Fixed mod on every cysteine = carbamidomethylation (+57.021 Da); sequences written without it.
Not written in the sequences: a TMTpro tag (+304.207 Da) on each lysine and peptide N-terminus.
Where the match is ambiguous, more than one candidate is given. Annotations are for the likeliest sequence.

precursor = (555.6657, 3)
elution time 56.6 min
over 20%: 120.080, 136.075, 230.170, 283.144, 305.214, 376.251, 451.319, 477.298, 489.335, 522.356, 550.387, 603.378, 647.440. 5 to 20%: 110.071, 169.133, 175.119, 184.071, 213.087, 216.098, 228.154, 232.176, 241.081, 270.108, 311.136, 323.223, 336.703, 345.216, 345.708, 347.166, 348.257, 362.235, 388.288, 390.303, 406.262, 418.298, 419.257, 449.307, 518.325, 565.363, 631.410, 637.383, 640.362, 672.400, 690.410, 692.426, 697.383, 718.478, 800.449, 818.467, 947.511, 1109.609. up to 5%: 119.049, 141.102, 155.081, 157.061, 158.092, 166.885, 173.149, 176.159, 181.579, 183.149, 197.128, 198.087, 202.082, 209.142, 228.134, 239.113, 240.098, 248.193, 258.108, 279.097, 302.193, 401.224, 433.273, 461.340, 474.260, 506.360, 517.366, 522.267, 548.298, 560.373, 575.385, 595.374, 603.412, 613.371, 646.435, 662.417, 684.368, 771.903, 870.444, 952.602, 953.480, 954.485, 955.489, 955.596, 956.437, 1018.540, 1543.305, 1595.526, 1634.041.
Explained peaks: intact tag 305.214, a_1 348.257, b_1 376.251, y_1 451.319, a_2 461.340, b_2 489.335, y_2 550.387, a_3 575.385, b_3 603.378, y_3 647.440, a_4 662.417, b_4-H2O 672.400, b_4 690.410, y_4 718.478, b_5 818.467, b_6 947.511, b_7 1018.540
First choice: AINSQEAPVK
Probability correct: 99%
Modifications: only the fixed ones; Monoisotopic mass: 1663.9754 Da; Precursor mass error: -0.1 ppm; Matched intensity: 40%; Bonds covered: 9 of 9; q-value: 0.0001; Protein: Huntingtin-interacting protein 1-related protein (Hip1r, Q9JKY5); Organism: Mus musculus; Stretches of unproven order: none

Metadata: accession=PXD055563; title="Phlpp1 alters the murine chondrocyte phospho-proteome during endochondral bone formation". Organism of origin: Mus musculus. Sample details: material: chondrocytes; extract: total protein (unenriched); fraction: 04. Digestion: trypsin. Analysis was carried out on Orbitrap Fusion Lumos.